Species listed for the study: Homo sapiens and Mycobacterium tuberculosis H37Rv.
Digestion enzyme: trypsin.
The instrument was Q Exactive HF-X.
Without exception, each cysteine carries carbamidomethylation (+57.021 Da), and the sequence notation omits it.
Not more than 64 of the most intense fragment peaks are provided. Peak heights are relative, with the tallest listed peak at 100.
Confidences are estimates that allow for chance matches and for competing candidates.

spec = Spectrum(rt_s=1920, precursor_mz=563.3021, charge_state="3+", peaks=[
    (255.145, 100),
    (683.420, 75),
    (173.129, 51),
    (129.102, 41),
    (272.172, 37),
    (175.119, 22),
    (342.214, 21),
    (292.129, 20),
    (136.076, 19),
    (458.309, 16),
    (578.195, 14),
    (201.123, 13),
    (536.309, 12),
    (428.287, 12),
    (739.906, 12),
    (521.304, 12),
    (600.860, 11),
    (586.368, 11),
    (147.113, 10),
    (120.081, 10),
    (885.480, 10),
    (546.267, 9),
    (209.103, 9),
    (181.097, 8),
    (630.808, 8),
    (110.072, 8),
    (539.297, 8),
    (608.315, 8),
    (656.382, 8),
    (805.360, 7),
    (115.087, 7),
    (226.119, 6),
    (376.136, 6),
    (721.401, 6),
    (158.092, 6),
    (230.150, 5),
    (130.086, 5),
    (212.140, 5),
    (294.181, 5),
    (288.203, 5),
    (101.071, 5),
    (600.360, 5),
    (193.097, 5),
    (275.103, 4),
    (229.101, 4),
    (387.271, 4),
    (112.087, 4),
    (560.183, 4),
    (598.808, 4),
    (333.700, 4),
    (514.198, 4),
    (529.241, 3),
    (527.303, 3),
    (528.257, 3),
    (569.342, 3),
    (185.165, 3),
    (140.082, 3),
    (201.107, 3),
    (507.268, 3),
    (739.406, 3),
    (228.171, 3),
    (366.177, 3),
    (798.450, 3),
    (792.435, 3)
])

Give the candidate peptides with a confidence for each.
TVKVPMM(ox)SDPQAVLR (highly likely); TVKVPM(ox)MSDPQAVLR (less likely)

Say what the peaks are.
683.420 is y6; 173.129 is a2; 175.119 is y1; 342.214 is y6^2; 458.309 is y4; 578.195 is internal PMM(ox)SD; 201.123 is b2; 428.287 is b4; 586.368 is y5; 885.480 is y8; 630.808 is y11^2; 656.382 is b6; 376.136 is internal PMM(ox); 158.092 is y1-NH3; 288.203 is y2; 101.071 is Imm-Q; 387.271 is y3; 112.087 is Imm-R-NH3; 598.808 is y11-CH4SO^2; 333.700 is y6-NH3^2; 569.342 is y5-NH3; 798.450 is y7
Looks chimeric with: GYNALTGQFR [z=2] - 507.268 is y4; 608.315 is y5; 721.401 is y6; 792.435 is y7